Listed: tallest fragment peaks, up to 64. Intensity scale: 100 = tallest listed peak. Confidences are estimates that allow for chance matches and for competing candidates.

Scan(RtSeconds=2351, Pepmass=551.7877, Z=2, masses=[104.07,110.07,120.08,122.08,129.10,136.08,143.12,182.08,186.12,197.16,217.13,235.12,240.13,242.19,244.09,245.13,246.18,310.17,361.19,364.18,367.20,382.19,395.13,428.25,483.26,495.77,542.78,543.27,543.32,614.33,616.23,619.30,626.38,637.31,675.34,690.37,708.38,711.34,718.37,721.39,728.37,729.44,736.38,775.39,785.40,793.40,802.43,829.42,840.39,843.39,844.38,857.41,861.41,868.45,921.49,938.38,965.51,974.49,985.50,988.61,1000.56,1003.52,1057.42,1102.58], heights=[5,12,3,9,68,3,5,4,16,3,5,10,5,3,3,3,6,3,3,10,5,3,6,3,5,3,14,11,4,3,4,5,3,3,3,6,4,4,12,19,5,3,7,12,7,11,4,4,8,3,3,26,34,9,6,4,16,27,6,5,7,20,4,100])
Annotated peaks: 182.08 (y1 +Y), 310.17 (y2 +K), 367.20 (y3 +G), 721.39 (y7), 361.19 (y7(2+)), 868.45 (y8 +F), 965.51 (y9 +P), 483.26 (y9(2+)), 235.12 (b2 +HP), 382.19 (b3 +F), 637.31 (b6 +PAS), 736.38 (b7 +V), 793.40 (b8 +G), 921.49 (b9 +K), 364.18 (b3-H2O), 619.30 (b6-H2O), 718.37 (b7-H2O), 775.39 (b8-H2O), 708.38 (a7), 542.78 (parent-H2O(2+)), 543.27 (parent-NH3(2+)), 110.07 (Imm-H), 120.08 (Imm-F), 136.08 (Imm-Y)
Proposed sequence: HPFPASVGKY (prob. 0.99)
Formula: C53H75N13O13
Theoretical neutral mass: 1101.5607 Da
Matched intensity: 30%
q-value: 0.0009
Precursor neutral mass: 1101.561 Da
Residues whose order the peaks leave open: P4-S6

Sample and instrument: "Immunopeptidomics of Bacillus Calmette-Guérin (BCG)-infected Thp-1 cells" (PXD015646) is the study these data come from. Conditions of this sample: organism: Homo sapiens infected with Mycobacterium bovis BCG; strain: THP-1; material: macrophage-like cells (PMA-differentiated); treatment: infection with BCG-GFP; extract: HLA class I-bound peptides (W6/32 immunoprecipitation); fraction: pooled odd HPLC fractions. Undigested sample; no protease applied. Analysis was carried out on Orbitrap Fusion Lumos.